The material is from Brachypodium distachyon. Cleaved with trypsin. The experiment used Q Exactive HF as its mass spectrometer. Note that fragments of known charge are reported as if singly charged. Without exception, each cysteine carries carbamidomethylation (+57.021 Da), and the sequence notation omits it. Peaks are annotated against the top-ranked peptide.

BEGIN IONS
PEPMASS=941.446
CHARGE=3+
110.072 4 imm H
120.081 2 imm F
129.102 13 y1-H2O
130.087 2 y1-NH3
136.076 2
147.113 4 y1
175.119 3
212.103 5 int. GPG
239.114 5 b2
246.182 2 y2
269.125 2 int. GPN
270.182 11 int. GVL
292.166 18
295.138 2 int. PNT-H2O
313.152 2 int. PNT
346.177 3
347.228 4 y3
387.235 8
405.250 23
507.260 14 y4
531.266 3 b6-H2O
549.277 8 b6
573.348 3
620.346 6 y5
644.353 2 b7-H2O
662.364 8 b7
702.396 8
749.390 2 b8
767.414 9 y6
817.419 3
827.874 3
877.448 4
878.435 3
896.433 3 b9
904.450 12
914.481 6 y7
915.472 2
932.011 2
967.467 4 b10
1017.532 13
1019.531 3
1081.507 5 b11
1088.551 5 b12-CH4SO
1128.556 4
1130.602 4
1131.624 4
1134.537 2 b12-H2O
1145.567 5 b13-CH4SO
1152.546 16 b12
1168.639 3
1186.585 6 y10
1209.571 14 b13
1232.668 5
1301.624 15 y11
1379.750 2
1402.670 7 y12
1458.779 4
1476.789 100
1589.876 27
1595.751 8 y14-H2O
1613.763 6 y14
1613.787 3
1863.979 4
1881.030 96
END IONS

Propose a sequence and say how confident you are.
HTGPGVLSM[+15.9949]ANAGPNTN[+0.9840]GSQFFICTVK
Estimated probability: 98%
Other candidates: none in contention

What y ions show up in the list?
y1, y2, y3, y4, y5, y6, y7, y10, y11, y12 and y14.